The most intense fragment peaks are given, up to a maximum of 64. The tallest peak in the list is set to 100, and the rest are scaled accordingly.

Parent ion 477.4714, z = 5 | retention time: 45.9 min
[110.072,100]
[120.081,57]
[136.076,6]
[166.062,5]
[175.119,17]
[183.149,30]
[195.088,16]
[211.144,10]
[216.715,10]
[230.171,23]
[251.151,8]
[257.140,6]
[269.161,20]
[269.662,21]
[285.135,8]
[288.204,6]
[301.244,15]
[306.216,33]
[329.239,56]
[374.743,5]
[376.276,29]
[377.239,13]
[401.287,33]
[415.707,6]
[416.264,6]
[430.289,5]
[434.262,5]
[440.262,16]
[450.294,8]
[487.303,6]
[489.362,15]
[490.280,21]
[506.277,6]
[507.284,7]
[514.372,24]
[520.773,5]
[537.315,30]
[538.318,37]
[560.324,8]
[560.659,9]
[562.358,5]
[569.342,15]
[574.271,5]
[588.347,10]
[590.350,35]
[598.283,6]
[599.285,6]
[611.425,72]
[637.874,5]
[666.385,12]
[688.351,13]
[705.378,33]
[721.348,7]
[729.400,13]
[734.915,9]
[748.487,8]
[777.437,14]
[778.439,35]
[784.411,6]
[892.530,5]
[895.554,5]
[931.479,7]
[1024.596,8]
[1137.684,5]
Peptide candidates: {"[+229.1629]-VFNDPIHGHIEFHPLLIR": 0.99}
Mods: a TMT 6/10/11-plex tag on the N-terminus | Elemental formula: C110[13C]4H172N29[15N]O26 | Precursor mass error: +1.8 ppm | Explained intensity: 66% | Backbone bonds with an ion: 15 of 17 | Residues whose order the peaks leave open: F2-N3, P5-I6
Peak identities:
[110.072,100] (immonium H)
[120.081,57] (immonium F)
[136.076,6] (?)
[166.062,5] (?)
[175.119,17] (y1)
[183.149,30] (internal PI-CO)
[195.088,16] (internal HG)
[211.144,10] (internal PI)
[216.715,10] (?)
[230.171,23] (whole tag)
[251.151,8] (internal IH)
[257.140,6] (internal FH-CO)
[269.161,20] (?)
[269.662,21] (?)
[285.135,8] (internal FH)
[288.204,6] (y2)
[301.244,15] (a1)
[306.216,33] (y5++)
[329.239,56] (b1)
[374.743,5] (y6++)
[376.276,29] (?)
[377.239,13] (?)
[401.287,33] (y3)
[415.707,6] (?)
[416.264,6] (?)
[430.289,5] (?)
[434.262,5] (?)
[440.262,16] (?)
[450.294,8] (?)
[487.303,6] (?)
[489.362,15] (?)
[490.280,21] (y12+++)
[506.277,6] (?)
[507.284,7] (?)
[514.372,24] (y4)
[520.773,5] (?)
[537.315,30] (?)
[538.318,37] (?)
[560.324,8] (y14+++)
[560.659,9] (y14+++ M+1)
[562.358,5] (a3)
[569.342,15] (y9++)
[574.271,5] (?)
[588.347,10] (?)
[590.350,35] (b3)
[598.283,6] (?)
[599.285,6] (?)
[611.425,72] (y5)
[637.874,5] (y10++)
[666.385,12] (y11++)
[688.351,13] (b4-NH3)
[705.378,33] (b4)
[721.348,7] (?)
[729.400,13] (?)
[734.915,9] (y12++)
[748.487,8] (y6)
[777.437,14] (?)
[778.439,35] (?)
[784.411,6] (?)
[892.530,5] (?)
[895.554,5] (y7)
[931.479,7] (?)
[1024.596,8] (y8)
[1137.684,5] (y9)

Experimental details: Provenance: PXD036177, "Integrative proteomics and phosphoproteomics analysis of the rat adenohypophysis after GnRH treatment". The specimen is from Rattus norvegicus. Conditions of this sample: material: adenohypophysis; multiplexed conditions: negative control and GnRH (gonadorelin) treated. The proteins were cleaved with trypsin. Instrument: Q Exactive HF; fragmentation: HCD.